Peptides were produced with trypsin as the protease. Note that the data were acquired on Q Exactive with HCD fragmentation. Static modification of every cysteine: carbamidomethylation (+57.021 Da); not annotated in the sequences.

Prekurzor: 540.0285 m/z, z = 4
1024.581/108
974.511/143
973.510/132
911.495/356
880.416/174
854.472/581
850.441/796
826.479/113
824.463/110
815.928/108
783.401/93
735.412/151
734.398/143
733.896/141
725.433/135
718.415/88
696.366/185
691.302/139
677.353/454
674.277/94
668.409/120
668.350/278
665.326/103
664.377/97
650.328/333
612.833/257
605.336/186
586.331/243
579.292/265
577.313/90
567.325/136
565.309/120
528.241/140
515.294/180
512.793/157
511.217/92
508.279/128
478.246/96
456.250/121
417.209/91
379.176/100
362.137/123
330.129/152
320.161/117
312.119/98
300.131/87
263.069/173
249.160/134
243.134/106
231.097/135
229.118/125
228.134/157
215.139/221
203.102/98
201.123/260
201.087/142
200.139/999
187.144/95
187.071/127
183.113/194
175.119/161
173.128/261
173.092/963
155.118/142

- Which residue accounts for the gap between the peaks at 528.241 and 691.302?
  The peaks are 163.061 apart, matching tyrosine (Y) with residue mass 163.063.

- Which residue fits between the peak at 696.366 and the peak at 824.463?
  With a residue mass of 128.095, lysine (K) matches the gap of 128.097.

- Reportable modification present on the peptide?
  The answer is no.

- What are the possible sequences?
  LDNGQYIEAEISKETYRK (confident)

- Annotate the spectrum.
  201.123 a2, 229.118 b2, 300.131 int(NGQ), 312.119 int(EAE-18), 330.129 int(EAE), 456.250 y7^2, 511.217 b5-17, 512.793 y8^2, 528.241 b5, 567.325 y4, 577.313 y9^2, 612.833 y10^2, 668.350 y11-18^2, 674.277 b6-17, 677.353 y11^2, 691.302 b6, 696.366 y5, 733.896 y12^2, 734.398 y12^2 13C, 824.463 y6, 911.495 y7, 1024.581 y8

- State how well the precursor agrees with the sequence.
  Compared with the calculated m/z (540.0260), the error amounts to +4.6 ppm.

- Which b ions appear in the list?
  b2, b5 and b6.

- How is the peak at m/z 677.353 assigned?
  Identity of m/z 677.353: y11^2 - the last 11 residues (EAEISKETYRK), charge 2+.

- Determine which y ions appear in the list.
  y4, y5, y6, y7, y8, y9, y10, y11 and y12.